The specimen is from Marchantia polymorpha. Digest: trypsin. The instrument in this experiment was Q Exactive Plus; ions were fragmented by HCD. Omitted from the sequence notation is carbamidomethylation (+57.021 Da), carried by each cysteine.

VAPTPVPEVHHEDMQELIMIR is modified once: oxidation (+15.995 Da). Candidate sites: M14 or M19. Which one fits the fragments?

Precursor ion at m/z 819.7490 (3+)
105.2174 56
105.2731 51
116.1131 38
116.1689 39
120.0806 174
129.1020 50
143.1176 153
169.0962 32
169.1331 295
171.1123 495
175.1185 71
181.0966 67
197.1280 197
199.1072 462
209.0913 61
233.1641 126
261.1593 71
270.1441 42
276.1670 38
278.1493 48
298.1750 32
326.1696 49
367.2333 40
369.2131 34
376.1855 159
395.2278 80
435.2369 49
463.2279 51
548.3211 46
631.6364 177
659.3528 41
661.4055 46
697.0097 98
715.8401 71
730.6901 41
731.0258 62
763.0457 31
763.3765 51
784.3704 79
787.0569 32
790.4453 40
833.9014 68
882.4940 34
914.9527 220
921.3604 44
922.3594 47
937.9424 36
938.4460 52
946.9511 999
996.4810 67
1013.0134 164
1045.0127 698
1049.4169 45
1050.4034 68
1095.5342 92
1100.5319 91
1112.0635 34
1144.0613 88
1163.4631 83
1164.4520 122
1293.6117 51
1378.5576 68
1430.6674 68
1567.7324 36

Site assignment: M19 (VAPTPVPEVHHEDMQELIM(ox)IR). Ion(s) y3 at 435.2369, y4 at 548.3211 and y5 at 661.4055: match for M19, no match for M14.

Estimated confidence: confident
Fragment matches: 175.1185 -> y1, 435.2369 -> y3, 548.3211 -> y4, 661.4055 -> y5, 790.4453 -> y6, 1293.6117 -> y10, 1430.6674 -> y11, 715.8401 -> y11²⁺, 1567.7324 -> y12, 784.3704 -> y12²⁺, 833.9014 -> y13²⁺, 946.9511 -> y15²⁺, 996.4810 -> y16²⁺, 1045.0127 -> y17²⁺, 1095.5342 -> y18²⁺, 730.6901 -> y18³⁺, 1144.0613 -> y19²⁺, 763.0457 -> y19³⁺, 171.1123 -> b2, 369.2131 -> b4, 914.9527 -> y15-CH4SO²⁺, 937.9424 -> y15-H2O²⁺, 938.4460 -> y15-NH3²⁺, 1013.0134 -> y17-CH4SO²⁺, 1112.0635 -> y19-CH4SO²⁺, 143.1176 -> a2, 169.0962 -> int(AP), 169.1331 -> int(PV-CO), 181.0966 -> int(PT-H2O), 197.1280 -> int(PV), 199.1072 -> int(PT), 270.1441 -> int(APT), 298.1750 -> int(TPV), 326.1696 -> int(VPE), 395.2278 -> int(PTPV), 463.2279 -> int(PEVH), 659.3528 -> int(PVPEVH), 731.0258 -> y18³⁺ isotope, 763.3765 -> y19³⁺ isotope